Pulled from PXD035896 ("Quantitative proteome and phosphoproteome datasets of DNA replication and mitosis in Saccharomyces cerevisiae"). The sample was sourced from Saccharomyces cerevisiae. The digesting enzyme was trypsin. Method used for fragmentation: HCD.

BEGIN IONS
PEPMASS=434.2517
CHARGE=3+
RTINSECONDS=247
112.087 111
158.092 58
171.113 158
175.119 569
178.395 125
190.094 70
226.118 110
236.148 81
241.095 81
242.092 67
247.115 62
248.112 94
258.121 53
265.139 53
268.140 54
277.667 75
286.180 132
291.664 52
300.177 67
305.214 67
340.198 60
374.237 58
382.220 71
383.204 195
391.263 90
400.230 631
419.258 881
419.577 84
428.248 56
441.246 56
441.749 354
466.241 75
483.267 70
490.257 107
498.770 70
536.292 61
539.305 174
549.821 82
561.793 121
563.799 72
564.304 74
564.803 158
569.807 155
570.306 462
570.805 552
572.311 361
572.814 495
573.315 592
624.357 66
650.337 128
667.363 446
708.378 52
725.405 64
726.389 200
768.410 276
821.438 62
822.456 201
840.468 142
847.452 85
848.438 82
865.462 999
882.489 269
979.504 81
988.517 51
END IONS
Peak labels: imm. R-NH3 112.087, y1-NH3 158.092, y1 175.119, int. PQ 226.118, whole tag 305.214, y3-H2O 382.220, y3-NH3 383.204, a1 391.263, y3 400.230, b1 419.258, p-H2O³⁺ 428.248, y7²⁺ 441.749, int. PTQR 483.267, y4-NH3 539.305, y5-NH3 667.363, int. PTQRPQ 708.378, y6-NH3 768.410, y7-NH3 865.462, y7 882.489
Top hit: [TMTpro]-NPTQRPQR (prob. 90%)
Calculated monoisotopic mass: 1299.7332 Da
Mass error: +0.0 ppm
Explained intensity: 47%
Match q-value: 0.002
Organism: Saccharomyces cerevisiae